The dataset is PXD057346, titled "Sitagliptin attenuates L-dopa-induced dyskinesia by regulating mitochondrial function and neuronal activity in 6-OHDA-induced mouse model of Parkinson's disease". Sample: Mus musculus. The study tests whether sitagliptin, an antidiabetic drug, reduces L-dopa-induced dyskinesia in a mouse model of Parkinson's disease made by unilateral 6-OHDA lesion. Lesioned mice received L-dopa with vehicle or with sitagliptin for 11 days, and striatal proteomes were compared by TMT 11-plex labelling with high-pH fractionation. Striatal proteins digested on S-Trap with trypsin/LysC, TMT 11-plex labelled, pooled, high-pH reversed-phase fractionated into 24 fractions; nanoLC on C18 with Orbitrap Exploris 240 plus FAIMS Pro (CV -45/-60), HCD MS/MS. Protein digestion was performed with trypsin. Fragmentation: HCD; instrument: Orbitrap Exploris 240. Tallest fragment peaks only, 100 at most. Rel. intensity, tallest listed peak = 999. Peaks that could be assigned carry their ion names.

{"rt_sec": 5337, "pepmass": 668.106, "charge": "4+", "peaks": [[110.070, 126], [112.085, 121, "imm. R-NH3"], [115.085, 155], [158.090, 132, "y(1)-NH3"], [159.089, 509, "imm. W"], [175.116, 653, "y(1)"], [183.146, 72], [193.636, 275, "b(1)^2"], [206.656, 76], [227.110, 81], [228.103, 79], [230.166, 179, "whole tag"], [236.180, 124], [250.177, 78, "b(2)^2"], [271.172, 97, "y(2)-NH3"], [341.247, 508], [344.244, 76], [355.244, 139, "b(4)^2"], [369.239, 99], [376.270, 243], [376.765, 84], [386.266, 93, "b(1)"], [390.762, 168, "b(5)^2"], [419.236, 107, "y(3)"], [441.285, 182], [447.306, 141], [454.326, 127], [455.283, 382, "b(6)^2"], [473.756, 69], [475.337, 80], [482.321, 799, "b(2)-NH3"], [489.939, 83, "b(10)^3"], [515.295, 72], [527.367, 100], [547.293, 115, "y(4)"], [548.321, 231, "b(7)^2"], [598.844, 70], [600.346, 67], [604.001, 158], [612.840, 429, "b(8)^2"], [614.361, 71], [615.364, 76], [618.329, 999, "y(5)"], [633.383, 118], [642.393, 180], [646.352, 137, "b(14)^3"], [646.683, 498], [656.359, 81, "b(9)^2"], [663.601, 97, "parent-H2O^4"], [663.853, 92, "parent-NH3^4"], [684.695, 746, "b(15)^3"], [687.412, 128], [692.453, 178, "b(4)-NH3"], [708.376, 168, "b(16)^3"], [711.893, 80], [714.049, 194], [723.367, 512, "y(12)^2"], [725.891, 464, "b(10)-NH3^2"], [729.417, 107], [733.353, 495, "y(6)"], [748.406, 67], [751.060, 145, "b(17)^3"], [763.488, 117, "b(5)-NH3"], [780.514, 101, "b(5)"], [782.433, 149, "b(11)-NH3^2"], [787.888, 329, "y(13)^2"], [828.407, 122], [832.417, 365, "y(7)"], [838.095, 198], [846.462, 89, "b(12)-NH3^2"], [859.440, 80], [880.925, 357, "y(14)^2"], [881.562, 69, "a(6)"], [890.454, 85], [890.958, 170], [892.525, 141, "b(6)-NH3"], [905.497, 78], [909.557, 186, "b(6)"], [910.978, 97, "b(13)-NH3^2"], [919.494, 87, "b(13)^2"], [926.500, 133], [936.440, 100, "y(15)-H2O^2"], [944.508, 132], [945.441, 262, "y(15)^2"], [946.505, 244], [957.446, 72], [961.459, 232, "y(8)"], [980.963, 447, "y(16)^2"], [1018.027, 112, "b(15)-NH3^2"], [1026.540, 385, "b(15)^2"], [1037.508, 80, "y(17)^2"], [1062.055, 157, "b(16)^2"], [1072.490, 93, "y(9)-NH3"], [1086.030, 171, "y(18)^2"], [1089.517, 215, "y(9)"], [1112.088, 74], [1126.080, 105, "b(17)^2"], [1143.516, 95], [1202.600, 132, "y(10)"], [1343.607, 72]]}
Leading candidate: [TMT6plex]-RIPLAEWESRIQEVDAQMLR [almost certain]
PTMs: a TMT 6/10/11-plex tag on the N-terminus
Theoretical neutral mass: 2668.4322 Da
Bonds covered: 18 of 19
From protein: Cytochrome b-c1 complex subunit 1, mitochondrial (Uqcrc1, Q9CZ13)
Position in protein: 423-442
Precursor neutral mass: 2668.395 Da
Stretches of unproven order: M18-L19